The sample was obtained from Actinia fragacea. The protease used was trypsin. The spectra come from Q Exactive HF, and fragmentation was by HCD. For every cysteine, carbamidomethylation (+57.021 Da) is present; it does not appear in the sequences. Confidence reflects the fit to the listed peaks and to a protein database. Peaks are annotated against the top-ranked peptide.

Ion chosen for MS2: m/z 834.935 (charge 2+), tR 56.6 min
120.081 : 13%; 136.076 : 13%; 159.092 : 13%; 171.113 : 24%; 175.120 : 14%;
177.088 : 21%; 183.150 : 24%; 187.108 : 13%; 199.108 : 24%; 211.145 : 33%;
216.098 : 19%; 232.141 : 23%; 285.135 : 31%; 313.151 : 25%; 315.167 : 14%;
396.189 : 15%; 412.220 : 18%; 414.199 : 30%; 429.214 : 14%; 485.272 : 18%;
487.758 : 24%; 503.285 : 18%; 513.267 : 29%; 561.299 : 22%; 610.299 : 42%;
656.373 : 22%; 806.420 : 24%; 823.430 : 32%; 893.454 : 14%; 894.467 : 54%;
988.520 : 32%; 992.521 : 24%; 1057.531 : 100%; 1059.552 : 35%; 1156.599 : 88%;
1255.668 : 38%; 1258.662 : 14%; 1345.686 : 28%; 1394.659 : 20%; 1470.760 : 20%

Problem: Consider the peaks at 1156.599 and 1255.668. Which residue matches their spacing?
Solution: gap=99.069; residue=valine (V); residue mass=99.068

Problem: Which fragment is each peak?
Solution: 1057.53 y_9, 1156.60 y_10, 894.47 y_8, 1255.67 y_11, 823.43 y_7, 414.20 b_4, 513.27 b_5, 313.15 internal-PSQ, 199.11 b_2, 171.11 a_2, 561.30 y_5, 1470.76 y_13, 216.10 internal-SQ, 485.27 a_5, 412.22 y_7++, 396.19 b_4-H2O, 315.17 internal-SQV, 175.12 y_1, 136.08 imm Y

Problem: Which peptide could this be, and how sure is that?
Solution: TPSQVVYAYVGETVR
Chance of being right: 99%

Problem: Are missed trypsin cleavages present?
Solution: None were missed.

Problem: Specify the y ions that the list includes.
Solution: y1, y5, y7, y8, y9, y10, y11 and y13.